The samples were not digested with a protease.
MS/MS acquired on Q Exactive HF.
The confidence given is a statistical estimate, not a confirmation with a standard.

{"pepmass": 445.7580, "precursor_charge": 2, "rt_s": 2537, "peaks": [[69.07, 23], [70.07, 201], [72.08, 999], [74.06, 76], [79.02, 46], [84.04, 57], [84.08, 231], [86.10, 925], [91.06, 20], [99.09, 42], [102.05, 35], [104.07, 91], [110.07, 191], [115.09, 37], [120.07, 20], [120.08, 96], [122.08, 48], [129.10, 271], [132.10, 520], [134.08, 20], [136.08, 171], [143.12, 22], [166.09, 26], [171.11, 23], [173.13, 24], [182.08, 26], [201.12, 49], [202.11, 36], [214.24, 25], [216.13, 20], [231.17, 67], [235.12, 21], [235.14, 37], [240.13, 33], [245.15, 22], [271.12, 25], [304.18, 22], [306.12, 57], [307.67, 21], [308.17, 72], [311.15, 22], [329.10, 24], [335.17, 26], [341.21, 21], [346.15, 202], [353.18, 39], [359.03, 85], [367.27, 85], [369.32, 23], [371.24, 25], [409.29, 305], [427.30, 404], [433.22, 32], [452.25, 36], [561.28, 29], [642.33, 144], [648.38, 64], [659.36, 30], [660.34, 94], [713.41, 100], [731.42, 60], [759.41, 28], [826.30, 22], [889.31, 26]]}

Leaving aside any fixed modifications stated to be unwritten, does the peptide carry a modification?
No reportable modification.

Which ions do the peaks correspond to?
132.10 = y1; 231.17 = y2; 171.11 = b2; 308.17 = b3; 660.34 = b7; 759.41 = b8; 642.33 = b7-H2O; 143.12 = a2; 731.42 = a8; 173.13 = TV-CO internal; 201.12 = TV internal; 235.12 = HP internal; 353.18 = PPGT internal; 452.25 = PPGTV internal; 70.07 = immonium P; 72.08 = immonium V; 74.06 = immonium T; 86.10 = immonium L/I; 110.07 = immonium H

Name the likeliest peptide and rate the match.
VAHPPGTVI [high, 90%]

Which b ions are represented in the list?
b2, b3, b7 and b8.

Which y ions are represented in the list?
y1 and y2.